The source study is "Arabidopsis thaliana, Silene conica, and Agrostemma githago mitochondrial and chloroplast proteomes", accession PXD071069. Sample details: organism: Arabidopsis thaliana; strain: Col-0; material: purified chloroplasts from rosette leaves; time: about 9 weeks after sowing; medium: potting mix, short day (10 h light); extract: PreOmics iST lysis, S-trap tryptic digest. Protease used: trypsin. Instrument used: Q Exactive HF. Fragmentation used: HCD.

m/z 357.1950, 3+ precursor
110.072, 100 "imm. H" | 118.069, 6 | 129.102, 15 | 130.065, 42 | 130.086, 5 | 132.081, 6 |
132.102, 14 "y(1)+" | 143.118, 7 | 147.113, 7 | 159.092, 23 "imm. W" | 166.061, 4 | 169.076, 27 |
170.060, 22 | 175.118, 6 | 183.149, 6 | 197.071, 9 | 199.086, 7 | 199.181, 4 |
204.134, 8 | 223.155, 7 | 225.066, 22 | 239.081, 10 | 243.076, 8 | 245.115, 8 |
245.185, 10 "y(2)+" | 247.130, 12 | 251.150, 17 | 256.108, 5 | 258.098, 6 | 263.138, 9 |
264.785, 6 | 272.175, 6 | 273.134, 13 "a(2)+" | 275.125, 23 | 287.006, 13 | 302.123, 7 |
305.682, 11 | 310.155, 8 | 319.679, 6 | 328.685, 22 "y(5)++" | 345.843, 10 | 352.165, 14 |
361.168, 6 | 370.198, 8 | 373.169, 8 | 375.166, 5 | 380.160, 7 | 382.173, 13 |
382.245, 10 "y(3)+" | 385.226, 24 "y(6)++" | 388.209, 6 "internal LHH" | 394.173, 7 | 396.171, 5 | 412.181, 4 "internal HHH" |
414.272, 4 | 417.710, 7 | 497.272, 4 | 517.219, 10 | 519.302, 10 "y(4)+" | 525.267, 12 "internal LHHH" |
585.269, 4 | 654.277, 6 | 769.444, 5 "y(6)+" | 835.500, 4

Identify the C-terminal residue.
Residue: leucine or isoleucine (L/I).

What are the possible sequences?
NWLHHHLI, 0.99

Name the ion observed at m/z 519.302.
m/z 519.302, ion y(4)+, the last 4 residues (HHLI), charge 1+.

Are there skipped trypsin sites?
No, none.

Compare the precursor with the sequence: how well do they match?
The m/z calculates to 357.1945, so the error is +1.3 ppm.